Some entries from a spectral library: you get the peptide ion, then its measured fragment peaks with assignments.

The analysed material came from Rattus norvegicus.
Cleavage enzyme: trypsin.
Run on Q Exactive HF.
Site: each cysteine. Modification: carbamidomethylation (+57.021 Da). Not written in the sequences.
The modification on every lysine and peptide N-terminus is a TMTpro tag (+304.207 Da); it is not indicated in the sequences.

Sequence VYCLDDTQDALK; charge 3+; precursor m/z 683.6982
110.071 218
116.016 32
120.081 55
136.076 90 imm. Y
141.102 142
169.097 204
175.119 41
181.097 66
189.087 35 int(DT-CO)
199.071 40 int(DT-H2O)
217.082 57 int(DT)
227.066 38
229.118 43 int(LD)
230.113 65 int(TQ)
230.170 130
231.061 35 int(DD)
232.177 34
233.180 51
240.134 70
244.093 92 int(QD)
305.214 190 whole tag
314.098 52 int(DDT-H2O)
315.130 35 int(QDA)
323.225 51
327.130 37 int(DTQ-H2O)
328.114 40
332.109 33 int(DDT)
344.145 42 int(LDD)
345.140 81 int(DTQ)
349.189 41
376.288 111 a1
388.288 115
389.149 48 int(CLD)
404.283 476 b1
442.157 43
450.317 55
451.320 999 y1
491.279 238
504.176 33 int(CLDD)
539.351 32 a2
548.373 44
562.353 100
564.331 71
564.404 578 y2
567.346 532 b2
584.373 79
585.793 39
588.332 76
598.389 35
635.441 308 y3
636.368 243
659.405 57
677.416 58
687.400 176
699.382 109 a3
727.377 786 b3
732.495 54
747.397 37
747.469 40
749.453 74
750.469 349 y4
800.483 143
812.468 63 a4
827.495 37
836.444 46
840.461 319 b4
860.514 47 y5-H2O
861.501 53 y5-NH3
878.528 52 y5
897.529 36
913.569 45
955.488 364 b5
963.529 56
1027.612 35
1070.515 359 b6
1142.639 75
1153.553 91 b7-H2O
1171.563 165 b7
1205.669 150
1210.686 259
1251.703 37
1279.698 54
1365.806 378
1366.728 50
1379.614 51
1394.765 53
1396.639 40 b9-H2O
1414.650 50 b9
1462.757 34
1480.772 64
1593.857 60
1852.025 32
1866.016 35
1870.035 65
2008.144 103
2026.159 412
2166.256 34
2194.249 113
2221.300 81
2374.339 119
Chance of being right: 0.99

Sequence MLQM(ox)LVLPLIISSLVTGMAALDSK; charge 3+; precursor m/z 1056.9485
183.149 48 int(LP-CO)
201.123 12 int(IS)
211.144 80 int(LP)
230.170 11
270.145 13
296.233 33
305.214 14 whole tag
324.228 149 int(LPL)
409.317 26
436.254 11 b1
437.312 64 int(LPLI)
451.320 77 y1
506.334 24
524.344 25 int(PLIIS)
538.352 171 y2
549.339 12 b2
550.397 12
593.366 19
635.369 10 y3-H2O
653.379 187 y3
677.398 29 b3
706.449 18
766.463 148 y4
824.432 186 b4
837.005 14
837.500 182 y5
873.518 20 b5-CH4SO
908.535 135 y6
909.521 11 a5
937.516 262 b5
972.586 45 b6-CH4SO
1008.590 31 a6
1036.583 683 b6
1040.579 27
1085.671 68 b7-CH4SO
1096.599 145 y8
1121.674 17 a7
1149.668 999 b7
1179.633 14 y9-H2O
1197.646 138 y9
1246.721 99 b8
1296.714 68 y10
1331.809 12 a9
1359.806 158 b9
1472.889 281 b10
1496.830 12 y12
1583.865 13 y13
1585.973 138 b11
1742.029 12 b13-H2O
1855.112 24 b14-H2O
2112.981 40
Chance of being right: 0.99